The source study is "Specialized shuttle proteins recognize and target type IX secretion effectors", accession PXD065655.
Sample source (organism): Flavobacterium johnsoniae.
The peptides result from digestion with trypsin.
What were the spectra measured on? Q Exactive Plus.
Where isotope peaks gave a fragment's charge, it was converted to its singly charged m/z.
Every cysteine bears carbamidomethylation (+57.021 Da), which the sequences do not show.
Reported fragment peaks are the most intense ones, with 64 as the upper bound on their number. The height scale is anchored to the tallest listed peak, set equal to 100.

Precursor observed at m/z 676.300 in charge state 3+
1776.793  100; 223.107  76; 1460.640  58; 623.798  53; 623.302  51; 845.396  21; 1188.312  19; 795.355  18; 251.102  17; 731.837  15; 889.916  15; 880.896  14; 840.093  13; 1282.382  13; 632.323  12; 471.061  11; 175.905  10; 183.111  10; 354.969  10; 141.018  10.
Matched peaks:
1460.640 → y12
845.396 → y14(2+) +TQ
1776.793 → y15 +S
251.102 → b2 +SY
223.107 → a2
Possible identities: {"SYSTQGQNSTYDYSNRR": "tentative, 60%"}
Precursor neutral mass: 2025.878 Da